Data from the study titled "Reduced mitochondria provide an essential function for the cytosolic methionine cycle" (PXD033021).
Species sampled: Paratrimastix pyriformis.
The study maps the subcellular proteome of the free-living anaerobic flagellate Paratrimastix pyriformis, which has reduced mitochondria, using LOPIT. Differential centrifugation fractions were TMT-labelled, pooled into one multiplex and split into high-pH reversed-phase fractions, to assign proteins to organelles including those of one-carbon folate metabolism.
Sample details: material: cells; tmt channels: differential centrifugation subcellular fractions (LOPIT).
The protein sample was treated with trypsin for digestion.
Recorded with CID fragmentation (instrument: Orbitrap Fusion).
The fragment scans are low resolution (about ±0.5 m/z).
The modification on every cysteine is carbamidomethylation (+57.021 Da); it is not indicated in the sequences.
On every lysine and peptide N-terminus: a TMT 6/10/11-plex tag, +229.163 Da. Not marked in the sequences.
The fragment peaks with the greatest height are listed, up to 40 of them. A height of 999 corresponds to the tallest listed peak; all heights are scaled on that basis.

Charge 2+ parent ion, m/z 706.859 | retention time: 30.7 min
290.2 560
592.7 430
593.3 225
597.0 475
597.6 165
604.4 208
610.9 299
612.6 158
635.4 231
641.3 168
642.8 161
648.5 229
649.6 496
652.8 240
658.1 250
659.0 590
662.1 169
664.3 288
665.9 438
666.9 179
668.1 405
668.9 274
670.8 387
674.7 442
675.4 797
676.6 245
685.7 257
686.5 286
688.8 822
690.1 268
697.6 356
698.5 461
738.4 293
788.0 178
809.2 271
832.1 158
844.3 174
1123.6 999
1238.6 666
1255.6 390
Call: GSHNLAQADDR, 95%
Mods: only the fixed ones; Formula: C54[13C]4H94N19[15N]O21; Calculated monoisotopic mass: 1411.7007 Da; Backbone bonds with an ion: 4 of 10; From protein: Beta-glucosidase 4 (PAPYR_3664, A0ABQ8URW1); Location: 196-206
Matched peaks:
290.2: y2+
604.4: y5+
675.4: y6+
697.6: parent-H2O++
738.4: b5+
1123.6: b9+
1238.6: b10+